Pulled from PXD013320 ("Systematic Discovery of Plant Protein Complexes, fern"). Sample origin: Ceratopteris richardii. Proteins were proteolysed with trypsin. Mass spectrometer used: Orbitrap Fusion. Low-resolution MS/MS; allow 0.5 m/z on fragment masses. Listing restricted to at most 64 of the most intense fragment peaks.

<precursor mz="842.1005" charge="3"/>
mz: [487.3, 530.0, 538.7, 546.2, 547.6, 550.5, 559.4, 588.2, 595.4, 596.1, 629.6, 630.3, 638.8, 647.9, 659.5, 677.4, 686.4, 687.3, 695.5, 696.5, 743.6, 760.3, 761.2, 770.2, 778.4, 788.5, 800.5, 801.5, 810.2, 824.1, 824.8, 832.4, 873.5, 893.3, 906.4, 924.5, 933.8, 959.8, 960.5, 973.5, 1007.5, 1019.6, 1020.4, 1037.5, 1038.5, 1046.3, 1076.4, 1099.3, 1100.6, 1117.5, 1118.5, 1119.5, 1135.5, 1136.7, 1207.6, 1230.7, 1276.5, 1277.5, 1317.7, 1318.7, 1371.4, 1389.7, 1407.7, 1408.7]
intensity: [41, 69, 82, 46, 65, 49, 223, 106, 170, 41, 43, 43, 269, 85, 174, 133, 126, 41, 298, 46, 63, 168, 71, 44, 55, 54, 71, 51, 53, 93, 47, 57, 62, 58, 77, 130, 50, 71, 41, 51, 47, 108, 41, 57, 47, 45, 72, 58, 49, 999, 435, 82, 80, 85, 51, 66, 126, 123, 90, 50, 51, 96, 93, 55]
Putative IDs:
- M(+15.99)ELSSLTQTSISLPFITATADGPK | very strong, 99%
Precursor error: +0.7 ppm | Explained intensity: 68% | Backbone bonds with an ion: 11 of 23 | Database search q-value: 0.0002
Marked peaks: y(5) at 487.3, y(6) at 588.2, y(8) at 760.3, y(9) at 873.5, y(11) at 1117.5, y(11)++ at 559.4, y(12) at 1230.7, y(13) at 1317.7, y(16)++ at 810.2, b(6) at 677.4, b(7) at 778.4, b(8) at 906.4, b(9) at 1007.5, b(11) at 1207.6, b(12)++ at 647.9, b(13) at 1407.7, b(19)++ at 1019.6, y(11)-NH3 at 1100.6, b(5)-H2O at 546.2, b(10)-H2O at 1076.4, b(12)-H2O at 1276.5, b(12)-H2O++ at 638.8, b(13)-H2O at 1389.7, b(13)-H2O++ at 695.5, y(13)++ or y(7) at 659.5, y(18)++ or b(17)-H2O++ at 924.5, y(8) isotope at 761.2, y(11) isotope at 1118.5, b(12)-H2O isotope at 1277.5, y(13) isotope at 1318.7, b(13) isotope at 1408.7